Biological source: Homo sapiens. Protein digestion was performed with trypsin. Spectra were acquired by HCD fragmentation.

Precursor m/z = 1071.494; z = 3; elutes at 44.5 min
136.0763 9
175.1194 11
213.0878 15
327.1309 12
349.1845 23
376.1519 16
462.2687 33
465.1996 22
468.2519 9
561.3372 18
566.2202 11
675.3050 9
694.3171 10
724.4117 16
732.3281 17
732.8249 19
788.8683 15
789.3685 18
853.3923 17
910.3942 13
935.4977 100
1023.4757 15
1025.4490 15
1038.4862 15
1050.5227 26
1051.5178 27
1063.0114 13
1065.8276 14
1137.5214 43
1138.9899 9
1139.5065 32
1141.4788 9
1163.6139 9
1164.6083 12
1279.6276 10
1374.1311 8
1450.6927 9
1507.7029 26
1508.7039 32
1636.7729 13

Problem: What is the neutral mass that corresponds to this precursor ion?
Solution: The expression (m/z − 1.00728) × 3 evaluates to 3211.460 Da.

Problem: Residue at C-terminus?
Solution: Arginine, i.e. R.

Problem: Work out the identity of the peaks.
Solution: y(1) +R (175.1194) | y(3) +SS (349.1845) | y(4) +L (462.2687) | y(5) +V (561.3372) | y(6) +Y (724.4117) | y(8) +PN (935.4977) | y(8)^2 (468.2519) | y(9) +D (1050.5227) | y(10) +L (1163.6139) | y(13) +GDD (1450.6927) | y(14) +G (1507.7029) | y(15) +Q[Deamidated] (1636.7729) | y(19)^2 (1038.4862) | b(5) (566.2202) | b(6) +K (694.3171) | b(8) +TD (910.3942) | b(9) +L (1023.4757) | b(10) +N (1137.5214) | b(12)^2 +PD (675.3050) | b(13)^2 +N (732.3281) | b(14)^2 +L (788.8683) | b(15)^2 +Q[Deamidated] (853.3923) | b(19)^2 (1025.4490) | b(21)^2 +LD (1139.5065) | prec-NH3^3 (1065.8276) | int PD (213.0878) | int NPD (327.1309) | imm Y (136.0763) | b(13)^2 iso1 (732.8249) | b(14)^2 iso1 (789.3685) | y(9) iso1 (1051.5178) | y(10) iso1 (1164.6083) | y(14) iso1 (1508.7039)

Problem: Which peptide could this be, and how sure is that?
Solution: {"PSDEHKTDLNPDNLQ[Deamidated]GGDDLDPNYVLSSR": 0.85, "PSDEHKTDLNPDN[Deamidated]LQGGDDLDPNYVLSSR": 0.10}
Same sequence; the site is what is uncertain.

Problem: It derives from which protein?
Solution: Creatine kinase B-type (CKB, P12277), residues 102 to 130.

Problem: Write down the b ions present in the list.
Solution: b5, b6, b8, b9, b10, b12, b13, b14, b15, b19 and b21.

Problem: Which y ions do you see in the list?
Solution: y1, y3, y4, y5, y6, y8, y9, y10, y13, y14, y15 and y19.

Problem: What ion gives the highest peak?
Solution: Ion: y(8). m/z: 935.4977. Corresponds to the last 8 residues (PNYVLSSR), charge 1+.